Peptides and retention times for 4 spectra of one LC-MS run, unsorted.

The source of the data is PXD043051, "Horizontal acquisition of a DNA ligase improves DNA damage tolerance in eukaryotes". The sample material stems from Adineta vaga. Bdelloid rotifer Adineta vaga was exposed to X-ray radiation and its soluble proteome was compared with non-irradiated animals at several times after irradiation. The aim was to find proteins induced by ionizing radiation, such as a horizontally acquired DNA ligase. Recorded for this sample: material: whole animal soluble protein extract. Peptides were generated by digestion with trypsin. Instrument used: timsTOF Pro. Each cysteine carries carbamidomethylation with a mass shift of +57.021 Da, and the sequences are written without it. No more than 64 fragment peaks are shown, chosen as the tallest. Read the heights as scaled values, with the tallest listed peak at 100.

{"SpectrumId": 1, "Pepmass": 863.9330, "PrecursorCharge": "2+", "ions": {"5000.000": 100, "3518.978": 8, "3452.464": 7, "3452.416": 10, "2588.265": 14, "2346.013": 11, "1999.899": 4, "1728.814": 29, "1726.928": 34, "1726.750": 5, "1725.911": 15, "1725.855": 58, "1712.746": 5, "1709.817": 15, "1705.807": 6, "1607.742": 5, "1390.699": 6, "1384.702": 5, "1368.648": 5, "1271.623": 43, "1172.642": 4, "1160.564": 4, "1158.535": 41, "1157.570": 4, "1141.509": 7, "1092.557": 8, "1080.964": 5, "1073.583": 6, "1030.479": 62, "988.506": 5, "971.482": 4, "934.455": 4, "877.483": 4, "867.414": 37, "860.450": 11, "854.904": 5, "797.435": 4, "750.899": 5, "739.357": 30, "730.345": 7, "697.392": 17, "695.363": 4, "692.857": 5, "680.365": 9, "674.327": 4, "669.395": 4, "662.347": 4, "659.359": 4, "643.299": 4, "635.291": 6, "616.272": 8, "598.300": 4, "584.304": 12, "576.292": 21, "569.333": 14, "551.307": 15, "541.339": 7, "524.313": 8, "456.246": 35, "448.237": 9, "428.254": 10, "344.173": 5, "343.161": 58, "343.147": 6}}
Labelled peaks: {"y3": 448.237, "y4": 576.292, "y5": 739.357, "y6": 867.414, "y7": 1030.479, "y8": 1158.535, "y9": 1271.623, "y10": 1384.702, "y10(2+)": 692.857, "b3": 343.161, "b4": 456.246, "b5": 569.333, "b6": 697.392, "b7": 860.450, "b8": 988.506, "y8-17": 1141.509, "b6-17": 680.365, "b8-17": 971.482, "a4": 428.254, "a6": 669.395}
Possible identities:
1. LNDIIQYQYQLCR [0.99]
Elution time: 63.4 minutes

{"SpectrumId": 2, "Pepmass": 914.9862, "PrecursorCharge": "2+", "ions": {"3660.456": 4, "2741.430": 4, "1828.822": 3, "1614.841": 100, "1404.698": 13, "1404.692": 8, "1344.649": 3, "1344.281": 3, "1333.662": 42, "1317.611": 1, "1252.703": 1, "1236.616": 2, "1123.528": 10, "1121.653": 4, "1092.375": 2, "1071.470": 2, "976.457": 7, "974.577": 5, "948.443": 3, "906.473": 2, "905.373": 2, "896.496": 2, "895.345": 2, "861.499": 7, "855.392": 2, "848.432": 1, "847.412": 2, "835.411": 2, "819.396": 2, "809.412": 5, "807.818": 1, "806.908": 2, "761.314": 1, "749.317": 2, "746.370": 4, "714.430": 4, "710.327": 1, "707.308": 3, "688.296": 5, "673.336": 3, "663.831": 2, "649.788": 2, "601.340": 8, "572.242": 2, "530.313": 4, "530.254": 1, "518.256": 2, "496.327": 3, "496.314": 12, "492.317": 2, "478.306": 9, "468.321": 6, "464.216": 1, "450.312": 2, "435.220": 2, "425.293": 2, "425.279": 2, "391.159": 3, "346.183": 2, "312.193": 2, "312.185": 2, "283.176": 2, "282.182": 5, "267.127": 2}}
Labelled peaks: {"y4": 518.256, "y6": 746.370, "y7": 847.412, "y8": 976.457, "y9": 1123.528, "y10": 1236.616, "y11": 1333.662, "y12": 1404.698, "y14": 1614.841, "b3": 312.193, "b4": 425.279, "b5": 496.314, "b5-18": 478.306, "a5": 468.321, "prec-17(2+)": 906.473, "internal-PIA": 282.182, "internal-PIAPL": 492.317}
Possible identities:
1. TLPIAPLFETLDDLDR [0.99]
Elution time: 97.1 minutes

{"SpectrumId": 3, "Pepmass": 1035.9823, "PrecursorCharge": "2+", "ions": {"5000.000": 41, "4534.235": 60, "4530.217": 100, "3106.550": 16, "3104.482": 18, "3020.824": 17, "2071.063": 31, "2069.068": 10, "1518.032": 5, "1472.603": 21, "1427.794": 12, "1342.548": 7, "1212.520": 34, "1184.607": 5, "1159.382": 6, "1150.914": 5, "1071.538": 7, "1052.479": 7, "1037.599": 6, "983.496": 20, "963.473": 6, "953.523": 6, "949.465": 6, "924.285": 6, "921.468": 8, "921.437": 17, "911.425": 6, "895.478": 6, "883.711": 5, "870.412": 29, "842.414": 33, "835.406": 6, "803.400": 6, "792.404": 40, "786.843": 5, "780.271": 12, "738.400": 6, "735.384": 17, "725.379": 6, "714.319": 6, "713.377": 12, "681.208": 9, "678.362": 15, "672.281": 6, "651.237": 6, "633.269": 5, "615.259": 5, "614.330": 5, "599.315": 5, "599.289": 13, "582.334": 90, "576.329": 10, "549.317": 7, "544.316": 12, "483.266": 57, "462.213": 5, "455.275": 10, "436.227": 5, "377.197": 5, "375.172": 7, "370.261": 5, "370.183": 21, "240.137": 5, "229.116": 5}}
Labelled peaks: {"y3": 436.227, "y4": 549.317, "y5": 678.362, "y6": 735.384, "y7": 792.404, "y8": 921.437, "y9": 1052.479, "y10": 1212.520, "y12": 1472.603}
Possible identities:
1. CLLIVMECMEGGELFNR [0.99]
Elution time: 102.7 minutes

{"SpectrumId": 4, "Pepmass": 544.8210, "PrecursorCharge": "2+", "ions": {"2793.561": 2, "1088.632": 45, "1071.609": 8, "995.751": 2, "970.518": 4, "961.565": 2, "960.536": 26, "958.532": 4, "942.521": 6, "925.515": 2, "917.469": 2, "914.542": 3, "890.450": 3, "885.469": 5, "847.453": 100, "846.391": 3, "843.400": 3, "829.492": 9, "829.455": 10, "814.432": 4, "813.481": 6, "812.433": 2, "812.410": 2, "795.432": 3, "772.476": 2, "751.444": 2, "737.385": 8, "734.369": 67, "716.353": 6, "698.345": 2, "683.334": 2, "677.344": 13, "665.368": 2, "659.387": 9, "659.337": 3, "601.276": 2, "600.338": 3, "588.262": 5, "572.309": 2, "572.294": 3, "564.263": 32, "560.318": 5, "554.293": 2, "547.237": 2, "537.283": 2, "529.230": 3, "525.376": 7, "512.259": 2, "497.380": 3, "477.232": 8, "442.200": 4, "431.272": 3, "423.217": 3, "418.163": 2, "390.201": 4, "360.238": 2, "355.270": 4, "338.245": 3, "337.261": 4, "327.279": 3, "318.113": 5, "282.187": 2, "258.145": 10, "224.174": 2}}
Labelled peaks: {"y3": 390.201, "y4": 477.232, "y5": 564.263, "y6": 677.344, "y7": 734.369, "y8": 847.453, "y9": 960.536, "b3": 355.270, "b5": 525.376, "b8": 813.481, "b9": 942.521, "y2-18": 258.145, "y5-17": 547.237, "y6-18": 659.337, "y7-18": 716.353, "b2-18": 224.174, "b3-18": 337.261, "b3-17": 338.245, "a3": 327.279, "a5": 497.380, "prec": 1088.632}
Possible identities:
1. KILGISSNEK [0.99]
Elution time: 13.0 minutes